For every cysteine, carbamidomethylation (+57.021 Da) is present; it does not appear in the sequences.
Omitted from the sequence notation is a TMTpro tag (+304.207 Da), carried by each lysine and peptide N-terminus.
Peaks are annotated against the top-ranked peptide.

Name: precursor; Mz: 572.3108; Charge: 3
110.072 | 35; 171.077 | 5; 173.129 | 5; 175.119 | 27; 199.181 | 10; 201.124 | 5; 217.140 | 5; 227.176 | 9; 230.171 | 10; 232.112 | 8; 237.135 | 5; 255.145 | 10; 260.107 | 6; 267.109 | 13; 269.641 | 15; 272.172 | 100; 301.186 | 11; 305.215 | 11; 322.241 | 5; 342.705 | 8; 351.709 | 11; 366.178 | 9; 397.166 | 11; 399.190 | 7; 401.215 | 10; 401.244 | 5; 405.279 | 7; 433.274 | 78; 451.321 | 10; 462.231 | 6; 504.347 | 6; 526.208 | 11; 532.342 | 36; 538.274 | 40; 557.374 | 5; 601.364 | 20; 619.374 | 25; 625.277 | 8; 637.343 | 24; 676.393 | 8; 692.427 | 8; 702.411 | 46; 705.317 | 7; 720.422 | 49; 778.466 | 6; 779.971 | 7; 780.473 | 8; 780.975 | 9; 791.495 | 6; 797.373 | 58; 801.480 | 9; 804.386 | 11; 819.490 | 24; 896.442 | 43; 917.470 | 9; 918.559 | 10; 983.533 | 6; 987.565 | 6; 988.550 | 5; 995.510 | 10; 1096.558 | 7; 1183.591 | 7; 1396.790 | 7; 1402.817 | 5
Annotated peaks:
- y1, 175.119
- y2, 272.172
- y3, 401.215
- y4, 538.274
- y4^2, 269.641
- y5, 637.343
- y6, 797.373
- y6^2, 399.190
- y7, 896.442
- y8, 995.510
- y9, 1096.558
- y10, 1183.591
- b1, 433.274
- b2, 532.342
- b3, 619.374
- b4, 720.422
- b5, 819.490
- b6, 918.559
- y2-17, 255.145
- b3-18, 601.364
- b4-18, 702.411
- b5-18, 801.480
- a1, 405.279
- a2, 504.347
- a4, 692.427
- a5, 791.495
- internal-TV-28, 173.129
- internal-TV, 201.124
- internal-VC-28, 232.112
- internal-VH, 237.135
- internal-VC, 260.107
- internal-HE, 267.109
- internal-VHE, 366.178
- internal-CVH, 397.166
- internal-CVHE, 526.208
- immonium H, 110.072
- whole tag, 305.215
Assignment: QVSTVVCVHEPR 99%
Modifications: only the fixed ones
Matched intensity: 80%
Bonds covered: 11 of 11
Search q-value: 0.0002
Protein: N-acetylglucosamine-1-phosphodiester alpha-N-acetylglucosaminidase (NAGPA, Q9UK23)
Location: 317-328
Protein's organism: Homo sapiens

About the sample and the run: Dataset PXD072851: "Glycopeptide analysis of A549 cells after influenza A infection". The proteins were cleaved with trypsin. Note that fragmentation was by HCD.